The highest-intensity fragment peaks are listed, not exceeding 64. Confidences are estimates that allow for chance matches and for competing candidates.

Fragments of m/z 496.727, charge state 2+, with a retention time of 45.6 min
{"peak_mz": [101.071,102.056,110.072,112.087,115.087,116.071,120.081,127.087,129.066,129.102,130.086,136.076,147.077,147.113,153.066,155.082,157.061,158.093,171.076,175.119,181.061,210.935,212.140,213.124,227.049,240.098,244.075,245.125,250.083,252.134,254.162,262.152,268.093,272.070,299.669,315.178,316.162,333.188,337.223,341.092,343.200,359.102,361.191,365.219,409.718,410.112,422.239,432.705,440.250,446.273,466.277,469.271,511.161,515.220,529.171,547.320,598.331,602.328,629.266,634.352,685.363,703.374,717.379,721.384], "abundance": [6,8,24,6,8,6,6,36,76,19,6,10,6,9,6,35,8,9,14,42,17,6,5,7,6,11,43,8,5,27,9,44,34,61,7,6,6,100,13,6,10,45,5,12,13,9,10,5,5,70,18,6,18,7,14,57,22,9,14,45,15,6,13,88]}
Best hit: (-17.03)-QC(+57.02)SSTLASR (almost certain)
Chemical formula: C38H65N13O16S
Theoretical neutral mass: 991.4393 Da
Bond coverage: 7 of 8
Protein: Periplakin (PPL, O60437)
Position in protein: 681-689
Precursor neutral mass: 991.439 Da
Marked peaks: y3 (333.188) | y7 (721.384) | y4 (446.273) | b2 (272.070) | y5 (547.320) | y6 (634.352) | b3 (359.102) | y2 (262.152) | a2 (244.075) | y1 (175.119) | b5-H2O (529.171) | y1-NH3 (158.093) | y2-NH3 (245.125) | y7-H2O (703.374) | y3-NH3 (316.162) | y3-H2O (315.178) | immonium Q (101.071) | immonium R-NH3 (112.087) | b3-H2O (341.092)

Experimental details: Organism of origin: Homo sapiens. Sample details: material: stimulated saliva; extract: LysC and trypsin digest; method: nano-LC C18 reversed phase, Q Exactive HF, top12 DDA HCD. Proteins were cut into peptides with trypsin. These are HCD spectra.